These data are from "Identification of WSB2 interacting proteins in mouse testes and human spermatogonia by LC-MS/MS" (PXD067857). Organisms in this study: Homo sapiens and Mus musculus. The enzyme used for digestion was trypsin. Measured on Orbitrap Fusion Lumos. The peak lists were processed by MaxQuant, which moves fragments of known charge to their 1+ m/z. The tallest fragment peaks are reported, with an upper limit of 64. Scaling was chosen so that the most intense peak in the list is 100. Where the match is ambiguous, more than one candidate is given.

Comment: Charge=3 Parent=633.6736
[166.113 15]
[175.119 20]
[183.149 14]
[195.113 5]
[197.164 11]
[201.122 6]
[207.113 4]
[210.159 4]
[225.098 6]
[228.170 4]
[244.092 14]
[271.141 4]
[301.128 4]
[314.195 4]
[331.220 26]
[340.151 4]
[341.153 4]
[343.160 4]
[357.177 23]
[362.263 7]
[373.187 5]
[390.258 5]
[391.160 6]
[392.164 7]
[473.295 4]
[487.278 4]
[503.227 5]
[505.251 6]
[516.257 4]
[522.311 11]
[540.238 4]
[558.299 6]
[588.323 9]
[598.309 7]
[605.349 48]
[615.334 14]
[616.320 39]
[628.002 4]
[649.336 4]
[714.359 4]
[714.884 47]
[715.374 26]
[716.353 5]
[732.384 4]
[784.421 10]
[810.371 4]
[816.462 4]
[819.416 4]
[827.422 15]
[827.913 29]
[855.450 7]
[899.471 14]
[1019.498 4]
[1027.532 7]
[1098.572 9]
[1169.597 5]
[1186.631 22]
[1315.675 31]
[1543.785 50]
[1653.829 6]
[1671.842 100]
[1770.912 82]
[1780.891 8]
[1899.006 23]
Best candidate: KVQDLEAAQALAQSDRR - firm, 99%
PTMs: none
Bond coverage: 11 of 16
Organism: Mus musculus
Assignments: {"175.119": "y(1)", "331.220": "y(2)", "166.113": "y(2)^2", "732.384": "y(6)", "558.299": "y(10)^2", "1186.631": "y(11)", "1315.675": "y(12)", "714.884": "y(13)^2", "1543.785": "y(14)", "1671.842": "y(15)", "1770.912": "y(16)", "228.170": "b(2)", "784.421": "b(7)", "855.450": "b(8)", "314.195": "y(2)-17", "516.257": "y(4)-17", "714.359": "y(6)-18", "899.471": "y(8)-17", "1027.532": "y(9)-17", "1098.572": "y(10)-17", "1169.597": "y(11)-17", "649.336": "y(12)-18^2", "1653.829": "y(15)-18", "827.422": "y(15)-18^2", "827.913": "y(15)-17^2", "210.159": "b(2)-18", "628.002": "p-17^3", "1899.006": "p", "244.092": "int QD", "271.141": "int AAQ", "343.160": "int VQD", "357.177": "int QDL"}